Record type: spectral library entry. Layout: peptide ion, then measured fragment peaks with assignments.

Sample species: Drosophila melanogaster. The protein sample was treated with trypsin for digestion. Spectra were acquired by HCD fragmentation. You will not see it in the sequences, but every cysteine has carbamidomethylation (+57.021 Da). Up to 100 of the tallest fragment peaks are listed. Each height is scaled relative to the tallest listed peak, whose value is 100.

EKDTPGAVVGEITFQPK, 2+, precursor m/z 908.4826
101.072 9 imm Q
102.056 4 a1
102.233 4
102.780 4
110.072 7
118.914 4
120.081 13 imm F
124.757 4
129.103 43 y1-H2O
130.087 5 y1-NH3
136.077 18
141.391 5
147.113 10 y1
168.843 4
171.113 6
175.120 7
178.054 4
187.072 5
187.145 10
209.172 6
209.179 7
209.186 36
209.199 100
212.104 11
215.140 9
217.083 5
221.093 9
226.120 10 int(PGA)
226.155 11 y2-H2O
228.135 13 int(GAV)
240.135 37 b2-H2O
243.134 8
244.166 53 y2
247.810 5
258.146 8 b2
278.114 7
279.056 4
281.130 3
292.130 9
297.193 4
303.390 20
303.412 13
325.189 7 int(PGAV)
326.462 4
329.109 5
334.176 5
349.152 7
352.180 4
355.162 11 b3-H2O
355.199 7 y3-NH3
372.225 8 y3
373.172 28 b3
375.169 4
388.163 10
389.148 7
405.215 5
405.897 4
406.173 10
410.202 4
412.184 5
424.252 4
438.200 7
456.209 23 b4-H2O
462.237 8
464.179 8
474.221 16 b4
476.288 12
504.282 7
519.295 5 y4
618.679 4
620.343 8 y5
632.346 6
638.919 4
723.402 7
739.339 9
744.426 16
798.398 6 b8
824.456 4
843.461 4
891.430 7
899.476 6 parent-H2O 2+
919.493 20 y8
971.539 7
1009.556 12
1010.558 15
1018.565 24 y9
1099.577 10
1117.625 11 y10
1245.686 10 y12
1272.652 5
1298.773 6
1331.390 4
1342.742 53 y13
1443.761 5
1559.823 9
Estimated probability: 99%

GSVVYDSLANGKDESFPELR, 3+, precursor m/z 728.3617
110.072 5
120.082 16 imm F
129.103 19
130.087 7
136.076 22 imm Y
145.061 6 b2
147.113 4
148.946 3
159.092 6
159.113 4 int(SV-CO)
171.113 4
171.150 18 int(VV-CO)
173.129 7 int(SL-CO)
175.120 15 y1
186.124 11 int(GK)
187.108 10 int(SV)
195.078 4
198.124 8
199.109 4 int(PE-CO)
199.145 7 int(VV)
199.181 3
200.140 4
201.124 8 int(SL)
210.026 7
214.119 3
216.135 4 a3
226.120 100 b3-H2O
227.104 6 int(PE)
228.135 4
235.145 12 int(VY-CO)
244.130 65 b3
263.140 6 int(VY)
268.166 4
279.099 11 int(YD)
279.135 3
283.142 4
288.204 29 y2
297.192 3
298.141 6 int(DSL-H2O)
303.399 27
315.205 12 a4
316.150 4 int(DSL)
327.131 13
340.186 3 int(PEL)
343.199 17 b4
348.120 7 int(YDS-H2O)
357.213 3
366.131 17 int(YDS)
378.168 5 int(VYD)
387.188 3 int(DSLA)
389.183 7
398.205 3
417.248 3 y3
426.200 9
433.210 5
451.219 3
461.204 7 int(ESFP)
461.242 4
465.200 4 int(VYDS)
479.217 5 int(YDSL)
497.273 5 y4-NH3
514.300 51 y4
522.258 3
532.239 4
589.301 4 y10 2+
646.321 6 y11 2+
661.370 11 y5
670.857 3
675.842 6
681.445 12
681.839 8 y12 2+
738.380 7 y13 2+
743.382 12
748.402 21 y6
764.378 5
781.898 16 y14 2+
803.465 5
826.390 8 b16-H2O 2+
830.402 5 y15-H2O 2+
839.411 17 y15 2+
877.445 19 y7
911.930 4 y16-H2O 2+
912.927 7
916.552 6
920.943 41 y16 2+
939.475 4
970.479 18 y17 2+
992.475 32 y8
1020.515 4
1029.633 6
1041.523 5
1111.550 4
1120.565 10 y9
1177.592 23 y10
1274.605 8 y11-NH3
1291.631 25 y11
1345.641 5 y12-NH3
1346.635 5 y12-NH3 isotope
1362.671 20 y12
1554.689 4
Estimated probability: 99%

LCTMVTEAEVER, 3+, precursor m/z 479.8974
101.072 8
102.056 40 imm E
104.054 9 imm M
110.072 8
120.082 7
129.067 10
129.103 17
130.051 4
130.087 5
131.119 8
133.044 4 imm C(cam)
136.077 18
147.114 7
155.082 8
157.098 7
158.093 6 y1-NH3
159.114 11
169.098 8
171.113 5
173.093 8
173.129 5
175.120 53 y1
183.114 14
183.150 5
185.166 16
187.109 11
197.130 6
201.088 11
201.124 19
203.104 11
205.101 4
213.088 9
213.161 14
215.140 6
226.120 5
231.098 13
233.096 11
244.076 5
246.128 4 a2
262.087 5
266.151 5
269.126 7
274.123 14 b2
282.182 38
284.162 16
287.136 9 y2-NH3
288.205 5
299.707 13
300.193 24
303.403 23
304.163 24 y2
319.174 5
332.165 7 int(TMV)
338.196 5
344.663 7
357.160 16 b3-H2O
360.199 6
371.266 10
375.117 5 int(CTM-H2O)
375.171 30 b3
390.211 5
393.128 12 int(CTM)
395.267 5
399.262 9
403.232 60 y3
413.278 5
415.203 6
418.214 4
430.213 7
447.233 64
476.283 4
478.219 6 a4
485.268 4
488.202 12 b4-H2O
488.261 7
492.198 8 int(CTMV)
506.212 16 b4
514.265 15 y4-H2O
532.275 57 y4
560.318 90
571.239 6
577.287 5 a5
589.369 9
603.312 100 y5
605.280 5 b5
611.372 5
617.303 8
637.348 5
659.387 46
675.387 10
682.447 7
688.437 6
710.441 12
714.345 18 y6-H2O
732.356 36 y6
772.470 24
788.410 6
813.403 9
833.405 21 y7
859.503 20
Estimated probability: 99%

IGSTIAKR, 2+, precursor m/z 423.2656
100.077 22
101.072 8
102.056 8
104.054 14
104.880 3
110.072 13
112.088 4 imm R-NH3
113.072 4
115.087 4
116.072 3
119.082 4
120.081 36
127.087 8
129.103 37
130.087 14
130.092 3
136.076 6
136.689 3
138.056 3
143.082 3
143.118 20 a2
145.098 5
147.114 20
149.248 3
155.082 8
158.094 4 y1-NH3
171.077 4
171.114 32 b2
173.129 5
175.120 33 y1
176.020 5
183.114 5
186.124 6
187.091 16
195.077 5
197.129 4
200.140 5
201.125 9
204.136 3
210.080 21
211.065 4
211.075 13
211.089 46
211.100 13
211.109 16
211.118 9
211.126 5
211.136 4
211.146 4
213.124 4
217.099 3
228.099 4
230.115 3
232.062 12
234.125 11
235.095 9
240.135 6 b3-H2O
250.134 3
258.146 7 b3
263.089 3
288.205 6
294.695 4 y5 2+
303.215 7 y2
303.387 5
303.408 13
323.173 3
329.207 4 y6-H2O 2+
333.196 3
338.213 7 y6 2+
338.269 3
366.722 15 y7 2+
374.252 20 y3
400.759 3
407.258 3
443.930 3
453.288 3
454.295 4
469.255 4
476.249 5
478.218 5
487.337 25 y4
489.271 4
502.987 3
582.352 14
583.299 7
584.286 7
585.302 4
588.386 17 y5
599.262 3
632.372 3
638.400 4
673.388 4
674.315 5
675.418 31 y6
713.396 8
714.429 8 y7-H2O
731.396 8
732.441 100 y7
745.375 8
802.435 5
Estimated probability: 99%